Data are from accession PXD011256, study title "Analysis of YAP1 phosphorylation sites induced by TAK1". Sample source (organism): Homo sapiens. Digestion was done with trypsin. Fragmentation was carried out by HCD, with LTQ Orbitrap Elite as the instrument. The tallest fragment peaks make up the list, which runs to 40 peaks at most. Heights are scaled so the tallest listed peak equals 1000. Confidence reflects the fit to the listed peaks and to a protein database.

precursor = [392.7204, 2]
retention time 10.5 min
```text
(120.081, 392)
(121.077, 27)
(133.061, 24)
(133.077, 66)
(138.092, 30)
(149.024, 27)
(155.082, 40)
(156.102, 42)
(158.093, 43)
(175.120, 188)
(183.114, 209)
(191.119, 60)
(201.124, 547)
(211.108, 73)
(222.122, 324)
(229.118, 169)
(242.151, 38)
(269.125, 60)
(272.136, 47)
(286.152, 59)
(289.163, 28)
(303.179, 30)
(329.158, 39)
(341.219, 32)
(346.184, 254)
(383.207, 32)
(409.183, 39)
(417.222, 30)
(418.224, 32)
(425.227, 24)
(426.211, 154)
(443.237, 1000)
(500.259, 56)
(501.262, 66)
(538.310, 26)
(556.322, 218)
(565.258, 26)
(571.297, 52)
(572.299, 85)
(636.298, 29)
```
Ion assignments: 443.237 y_4 | 201.124 a_2 | 222.122 y_4^2 | 346.184 y_3 | 556.322 y_5 | 175.120 y_1 | 229.118 b_2 | 426.211 y_4-NH3 | 211.108 b_2-H2O | 269.125 int PGN | 272.136 y_2-NH3 | 158.093 y_1-NH3 | 155.082 int PG | 329.158 y_3-NH3 | 289.163 y_2 | 425.227 y_4-H2O
Candidates, best first:
* EVLPGNR - 0.99
Chemical formula: C33H57N11O11; Monoisotopic mass: 783.4239 Da; Precursor error: +3.0 ppm; Intensity explained: 68%; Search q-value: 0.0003; Taxon: Homo sapiens; Measured neutral mass: 783.426 Da; Residues whose order the peaks leave open: E1-V2